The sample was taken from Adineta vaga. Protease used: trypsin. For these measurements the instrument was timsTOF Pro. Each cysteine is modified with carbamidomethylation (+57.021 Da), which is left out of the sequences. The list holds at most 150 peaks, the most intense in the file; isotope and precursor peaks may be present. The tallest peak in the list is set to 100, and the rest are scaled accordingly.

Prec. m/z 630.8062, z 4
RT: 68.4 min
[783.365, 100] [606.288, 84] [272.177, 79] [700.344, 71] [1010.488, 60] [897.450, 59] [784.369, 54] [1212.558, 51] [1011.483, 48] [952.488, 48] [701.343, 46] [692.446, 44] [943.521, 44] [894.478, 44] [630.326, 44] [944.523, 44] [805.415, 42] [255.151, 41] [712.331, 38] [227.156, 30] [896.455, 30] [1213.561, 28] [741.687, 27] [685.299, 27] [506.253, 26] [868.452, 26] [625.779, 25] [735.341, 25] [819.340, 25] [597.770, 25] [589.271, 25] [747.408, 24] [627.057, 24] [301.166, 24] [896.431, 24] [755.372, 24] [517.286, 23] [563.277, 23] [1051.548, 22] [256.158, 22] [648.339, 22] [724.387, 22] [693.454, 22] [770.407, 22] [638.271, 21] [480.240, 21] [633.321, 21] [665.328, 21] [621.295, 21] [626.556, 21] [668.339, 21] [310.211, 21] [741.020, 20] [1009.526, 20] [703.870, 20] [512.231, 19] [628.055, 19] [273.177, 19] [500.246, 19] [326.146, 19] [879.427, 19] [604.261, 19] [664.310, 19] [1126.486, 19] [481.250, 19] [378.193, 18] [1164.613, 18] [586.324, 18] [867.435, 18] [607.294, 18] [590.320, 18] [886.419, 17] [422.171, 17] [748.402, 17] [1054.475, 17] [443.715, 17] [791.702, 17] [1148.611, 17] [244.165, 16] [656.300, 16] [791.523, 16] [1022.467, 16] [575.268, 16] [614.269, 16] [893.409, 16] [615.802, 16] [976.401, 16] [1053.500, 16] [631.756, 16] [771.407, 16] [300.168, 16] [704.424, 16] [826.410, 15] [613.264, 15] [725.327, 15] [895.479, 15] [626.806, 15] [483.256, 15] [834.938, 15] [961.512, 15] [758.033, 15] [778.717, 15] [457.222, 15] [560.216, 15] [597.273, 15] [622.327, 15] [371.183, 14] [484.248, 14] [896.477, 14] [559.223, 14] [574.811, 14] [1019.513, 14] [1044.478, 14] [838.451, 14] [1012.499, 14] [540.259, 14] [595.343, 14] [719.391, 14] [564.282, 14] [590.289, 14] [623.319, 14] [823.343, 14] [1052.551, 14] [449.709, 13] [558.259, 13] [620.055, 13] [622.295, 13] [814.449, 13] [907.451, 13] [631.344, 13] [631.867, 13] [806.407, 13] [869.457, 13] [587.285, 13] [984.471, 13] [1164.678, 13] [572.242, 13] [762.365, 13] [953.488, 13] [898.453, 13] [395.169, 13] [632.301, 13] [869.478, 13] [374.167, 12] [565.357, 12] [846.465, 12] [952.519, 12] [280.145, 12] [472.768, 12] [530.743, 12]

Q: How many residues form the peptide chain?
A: It contains 20 residues.

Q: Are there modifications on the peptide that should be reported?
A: No modification to report.

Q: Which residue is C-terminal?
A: Lysine (K)

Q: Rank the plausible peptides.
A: WIVEDRPDAINPNNWHWTEK 98%

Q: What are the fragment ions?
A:
272.177 a2
273.177 a2 isotope
300.168 b2
326.146 internal-NPN
443.715 y6++
480.240 y11+++
500.246 internal-VEDR
506.253 b8++
512.231 internal-PNNW
563.277 y4
564.282 y4 isotope
597.273 y9-H2O++
597.770 y9-NH3++
606.288 y9++
626.556 parent-NH3++++
626.806 parent-NH3++++ isotope
627.057 parent-NH3++++ 2nd isotope
700.344 y5
701.343 y5 isotope
703.870 b12++
741.020 y18+++
755.372 y12++
778.717 y19+++
879.427 b7-NH3
886.419 y6
896.455 b7